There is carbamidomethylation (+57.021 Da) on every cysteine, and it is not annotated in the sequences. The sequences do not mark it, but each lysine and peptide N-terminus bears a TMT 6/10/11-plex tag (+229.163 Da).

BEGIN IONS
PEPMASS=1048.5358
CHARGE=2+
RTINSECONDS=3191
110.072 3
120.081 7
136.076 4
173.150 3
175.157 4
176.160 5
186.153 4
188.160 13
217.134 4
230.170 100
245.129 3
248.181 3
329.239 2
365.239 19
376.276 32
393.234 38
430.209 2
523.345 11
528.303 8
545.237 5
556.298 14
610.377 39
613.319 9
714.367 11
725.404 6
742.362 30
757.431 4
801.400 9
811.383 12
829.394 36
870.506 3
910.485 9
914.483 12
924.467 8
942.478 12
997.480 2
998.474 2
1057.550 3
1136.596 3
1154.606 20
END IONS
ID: YYGESLPFGQDSFK
Estimated confidence: probable
Calculated monoisotopic mass: 2095.0668 Da
Precursor error: -4.7 ppm
Matched intensity: 91%
Source protein: Lysosomal Pro-X carboxypeptidase (Prcp, Q7TMR0)
Position in protein: 122-135
Neutral mass: 2095.057 Da
Residues whose order the peaks leave open: G9-Q10
Fragment ions:
ion	m/z
y1	376.276
y2	523.345
y3	610.377
y4	725.404
y6	910.485
y7	1057.550
y8	1154.606
b1	393.234
b2	556.298
b3	613.319
b4	742.362
b5	829.394
b6	942.478
y8-H2O	1136.596
b5-H2O	811.383
b6-H2O	924.467
a1	365.239
a2	528.303
a4	714.367
a5	801.400
a6	914.483
int PF-CO	217.134
int PF	245.129
int PFGQ	430.209
int PFGQD	545.237
immonium F	120.081
immonium Y	136.076
cleaved tag	230.170

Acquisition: Sampled organism(s): Mus musculus. Recorded for this sample: strain: C57BL/6 background; material: tibialis anterior muscle; health: mixed: healthy and Duchenne muscular dystrophy models; multiplexed genotypes: wild type, mdx, mdx52 (3 mice each); fraction: IEF fraction 39. Digestion: trypsin. For these measurements the instrument was Q Exactive and fragmentation was done by HCD.